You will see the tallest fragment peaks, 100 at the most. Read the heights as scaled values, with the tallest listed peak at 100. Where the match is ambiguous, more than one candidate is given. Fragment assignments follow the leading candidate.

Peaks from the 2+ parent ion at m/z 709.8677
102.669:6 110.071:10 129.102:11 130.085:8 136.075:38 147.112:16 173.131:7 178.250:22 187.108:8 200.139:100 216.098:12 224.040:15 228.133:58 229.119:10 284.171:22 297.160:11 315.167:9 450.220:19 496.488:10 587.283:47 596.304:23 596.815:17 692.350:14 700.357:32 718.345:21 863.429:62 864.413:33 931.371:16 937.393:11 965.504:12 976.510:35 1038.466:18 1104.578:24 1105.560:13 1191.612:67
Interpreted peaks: {"110.071": "H immonium", "129.102": "y1-H2O", "130.085": "y1-NH3", "136.075": "Y immonium", "147.112": "y1", "200.139": "a2", "216.098": "int SQ", "228.133": "b2", "297.160": "b3-H2O", "315.167": "b3", "450.220": "y4", "587.283": "y5", "596.304": "y10^2+", "700.357": "y6", "863.429": "y7", "976.510": "y8", "1104.578": "y9", "1191.612": "y10"}
Top hit: NLSQIYLHSSEK
Probability: 99%
PTMs: none
Formula: C62H99N17O21
Calculated monoisotopic mass: 1417.7201 Da
Backbone bonds with an ion: 8 of 11
Neutral mass: 1417.721 Da
Order taken from the database: N1-L2, S9-E11

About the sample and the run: The peptides result from digestion with trypsin. Frag. method: HCD.